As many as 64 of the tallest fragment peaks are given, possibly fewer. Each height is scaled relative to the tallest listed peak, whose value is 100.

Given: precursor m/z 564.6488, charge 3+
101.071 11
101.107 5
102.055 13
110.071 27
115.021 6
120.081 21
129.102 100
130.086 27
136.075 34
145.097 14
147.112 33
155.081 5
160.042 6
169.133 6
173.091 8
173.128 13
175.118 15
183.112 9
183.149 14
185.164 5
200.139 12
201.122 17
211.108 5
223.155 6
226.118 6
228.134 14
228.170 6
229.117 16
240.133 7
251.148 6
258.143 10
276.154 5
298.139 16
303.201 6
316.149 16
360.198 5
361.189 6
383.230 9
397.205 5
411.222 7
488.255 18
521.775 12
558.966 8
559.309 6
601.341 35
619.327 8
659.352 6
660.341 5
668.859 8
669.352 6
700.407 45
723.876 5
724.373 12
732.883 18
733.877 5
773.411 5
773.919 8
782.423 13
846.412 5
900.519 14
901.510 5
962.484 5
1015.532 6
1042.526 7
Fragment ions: immonium Q (101.07) | a1 (101.11) | immonium E (102.06) | y1-18 (129.10) | y1-17 (130.09) | immonium Y (136.08) | y1 (147.11) | b2 (228.17) | y2-18 (258.14) | y2 (276.15) | precursor-17(3+) (558.97) | y10(2+) (619.33) | b11(2+) (659.35) | y11-17(2+) (660.34) | y11(2+) (668.86) | y12-18(2+) (723.88) | y12-17(2+) (724.37) | y12(2+) (732.88) | b13(2+) (773.41) | y13-17(2+) (773.92) | y13(2+) (782.42) | b8-17 (900.52)
Possible identities:
  KVQVSYVIRDEVEK, 0.99
Molecular formula: C75H126N20O24
Calculated mass: 1690.9254 Da
Precursor error: -0.5 ppm
Matched intensity: 43%
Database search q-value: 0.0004
Source protein: WD repeat-containing protein 48 (WDR48, Q8TAF3)
Location: 14-27
Neutral mass: 1690.925 Da
Residues whose order the peaks leave open: S5-E11
Likely co-fragmented peptide: LDSIVIQQGR, 2+, precursor 564.82. Ions: y1 (175.12) | b2 (229.12) | b3 (316.15) | y3 (360.20) | y4 (488.26) | y5 (601.34) | y6 (700.41)

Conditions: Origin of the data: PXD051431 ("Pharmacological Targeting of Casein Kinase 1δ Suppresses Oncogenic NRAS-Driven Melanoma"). This one is from Homo sapiens. The sample: material: cells; treatment: bait: FLAG-S-USP46; extract: tandem affinity purification (anti-FLAG then S-protein). Digestion enzyme: trypsin. The fragmentation method was HCD, and the measurements were made on Q Exactive.